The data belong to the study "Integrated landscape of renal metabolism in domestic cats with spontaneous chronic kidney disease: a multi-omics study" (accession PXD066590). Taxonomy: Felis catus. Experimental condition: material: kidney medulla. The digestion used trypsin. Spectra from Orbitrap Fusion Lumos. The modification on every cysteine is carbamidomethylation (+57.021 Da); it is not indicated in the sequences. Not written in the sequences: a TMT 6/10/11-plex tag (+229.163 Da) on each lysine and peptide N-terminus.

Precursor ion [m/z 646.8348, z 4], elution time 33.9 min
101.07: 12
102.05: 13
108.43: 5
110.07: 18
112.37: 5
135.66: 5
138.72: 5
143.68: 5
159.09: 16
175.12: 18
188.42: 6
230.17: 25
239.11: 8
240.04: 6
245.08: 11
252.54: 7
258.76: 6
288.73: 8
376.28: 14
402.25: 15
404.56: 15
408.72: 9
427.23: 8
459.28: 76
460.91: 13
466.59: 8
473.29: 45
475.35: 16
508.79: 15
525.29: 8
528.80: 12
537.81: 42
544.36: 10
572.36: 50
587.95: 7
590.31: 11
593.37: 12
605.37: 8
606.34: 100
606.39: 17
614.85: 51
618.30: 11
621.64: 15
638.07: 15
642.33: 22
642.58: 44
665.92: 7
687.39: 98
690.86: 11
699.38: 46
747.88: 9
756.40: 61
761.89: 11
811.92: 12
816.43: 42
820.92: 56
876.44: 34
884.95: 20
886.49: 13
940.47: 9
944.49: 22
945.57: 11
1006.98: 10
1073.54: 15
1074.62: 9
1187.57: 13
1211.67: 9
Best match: TAGIDEQENWHEGKENIR [confident]
Modified residues: only the fixed ones | Precursor error: +0.7 ppm | Bond coverage: 12 of 17 | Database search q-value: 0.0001 | From protein: Cytosol aminopeptidase (LAP3, A0ABI7ZES9) | Protein positions: 105-122 | Residues the ladder does not order: T1-A2, G13-I17
Ion assignments:
- Imm-Q, 101.07
- Imm-E, 102.05
- Imm-H, 110.07
- Imm-W, 159.09
- y_1, 175.12
- cleaved tag, 230.17
- internal DE, 245.08
- b_2, 402.25
- y_8 3+, 404.56
- b_3, 459.28
- y_9 3+, 466.59
- y_6 2+, 473.29
- y_7-H2O 2+, 528.80
- y_7 2+, 537.81
- a_4, 544.36
- b_4, 572.36
- y_12 3+, 590.31
- y_8 2+, 606.34
- precursor-H2O 4+, 642.33
- precursor-NH3 4+, 642.58
- b_5, 687.39
- y_9-NH3 2+, 690.86
- y_9 2+, 699.38
- y_10-NH3 2+, 747.88
- y_10 2+, 756.40
- y_11-H2O 2+, 811.92
- b_6, 816.43
- y_11 2+, 820.92
- y_12-NH3 2+, 876.44
- y_12 2+, 884.95
- y_13-H2O 2+, 940.47
- b_7, 944.49
- y_6, 945.57
- y_14 2+, 1006.98
- b_8, 1073.54
- y_7, 1074.62
- b_9, 1187.57
- y_8, 1211.67